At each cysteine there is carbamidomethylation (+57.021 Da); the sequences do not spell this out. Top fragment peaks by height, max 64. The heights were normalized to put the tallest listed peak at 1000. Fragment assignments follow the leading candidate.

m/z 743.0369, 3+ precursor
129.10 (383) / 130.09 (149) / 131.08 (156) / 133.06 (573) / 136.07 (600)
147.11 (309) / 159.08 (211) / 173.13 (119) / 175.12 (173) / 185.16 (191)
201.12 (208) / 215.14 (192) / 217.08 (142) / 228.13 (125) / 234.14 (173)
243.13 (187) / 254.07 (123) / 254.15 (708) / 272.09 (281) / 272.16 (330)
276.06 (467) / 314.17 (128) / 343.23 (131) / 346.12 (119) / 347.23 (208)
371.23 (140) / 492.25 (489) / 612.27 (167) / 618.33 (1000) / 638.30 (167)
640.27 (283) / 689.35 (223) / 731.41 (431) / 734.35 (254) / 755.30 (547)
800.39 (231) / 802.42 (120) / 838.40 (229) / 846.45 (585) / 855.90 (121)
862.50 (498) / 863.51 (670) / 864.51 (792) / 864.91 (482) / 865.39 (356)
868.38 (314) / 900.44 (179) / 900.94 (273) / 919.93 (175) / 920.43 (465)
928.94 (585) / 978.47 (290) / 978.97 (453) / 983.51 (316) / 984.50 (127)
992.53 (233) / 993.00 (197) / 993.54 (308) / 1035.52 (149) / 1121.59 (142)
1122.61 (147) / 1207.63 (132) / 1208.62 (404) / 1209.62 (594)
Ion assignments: 129.10 [y1-H2O], 130.09 [y1-NH3], 131.08 [a2], 136.07 [imm(Y)], 147.11 [y1], 159.08 [b2], 254.15 [b3-H2O], 272.16 [b3], 343.23 [a4], 371.23 [b4], 800.39 [y12++], 838.40 [y6], 855.90 [y13-H2O++], 864.91 [y13++], 919.93 [y14-H2O++], 920.43 [y14-NH3++], 928.94 [y14++], 978.47 [y15++], 978.97 [y15++ isotope], 1208.62 [y9], 1209.62 [y9 isotope]
Suggested sequence: ASLVQEDEFEKIHEYYVK (90%)
Chemical formula: C102H151N23O33
Monoisotopic mass: 2226.0845 Da
Backbone bonds with an ion: 8 of 17
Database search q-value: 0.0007
Measured neutral mass: 2226.089 Da
Stretches of unproven order: A1-S2, D7-F9, E10-I12, H13-V17

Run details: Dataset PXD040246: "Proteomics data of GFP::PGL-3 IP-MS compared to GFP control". Organism(s): Caenorhabditis elegans. Sample conditions: material: embryos; treatment: heat stress (26 °C); extract: GFP-Trap immunoprecipitation. Enzymatic digestion was performed using trypsin. Measured on Orbitrap Exploris 480 (HCD).